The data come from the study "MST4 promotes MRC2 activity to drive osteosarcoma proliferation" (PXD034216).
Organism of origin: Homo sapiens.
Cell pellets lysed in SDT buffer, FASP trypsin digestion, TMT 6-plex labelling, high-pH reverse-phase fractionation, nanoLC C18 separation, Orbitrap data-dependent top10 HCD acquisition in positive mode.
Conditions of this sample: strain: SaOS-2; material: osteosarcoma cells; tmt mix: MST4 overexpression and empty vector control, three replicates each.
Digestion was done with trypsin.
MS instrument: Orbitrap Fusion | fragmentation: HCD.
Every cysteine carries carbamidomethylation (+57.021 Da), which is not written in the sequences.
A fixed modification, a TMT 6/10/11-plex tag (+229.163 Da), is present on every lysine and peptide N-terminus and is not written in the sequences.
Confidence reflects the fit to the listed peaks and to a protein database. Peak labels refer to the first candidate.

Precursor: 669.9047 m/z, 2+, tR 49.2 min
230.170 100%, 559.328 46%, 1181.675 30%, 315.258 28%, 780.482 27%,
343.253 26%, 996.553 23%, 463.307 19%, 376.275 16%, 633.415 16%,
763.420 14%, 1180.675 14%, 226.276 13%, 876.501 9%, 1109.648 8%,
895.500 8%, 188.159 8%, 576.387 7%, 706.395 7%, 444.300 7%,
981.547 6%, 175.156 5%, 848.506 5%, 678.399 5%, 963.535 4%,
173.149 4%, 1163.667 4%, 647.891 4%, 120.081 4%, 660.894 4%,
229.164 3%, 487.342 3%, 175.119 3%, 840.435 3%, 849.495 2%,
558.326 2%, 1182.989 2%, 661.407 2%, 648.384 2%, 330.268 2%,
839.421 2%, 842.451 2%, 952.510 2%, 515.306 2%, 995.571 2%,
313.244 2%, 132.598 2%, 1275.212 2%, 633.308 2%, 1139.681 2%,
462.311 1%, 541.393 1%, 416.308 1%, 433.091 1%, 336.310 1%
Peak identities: whole tag 230.170 | b3 559.328 | a1 315.258 | y5 780.482 | b1 343.253 | y7 996.553 | y2 463.307 | y1 376.275 | y4 633.415 | b5 763.420 | b6 876.501 | y6 895.500 | y3 576.387 | b4 706.395 | b2 444.300 | a6 848.506 | a4 678.399 | b7 963.535 | immonium F 120.081 | precursor-18^2+ 660.894 | a2 416.308
Top candidate: LTDFGLSK [tentative, 50%] / ITDFGLSK [tentative, 50%]
These differ only by I and L, which have the same mass.
Precursor neutral mass: 1337.795 Da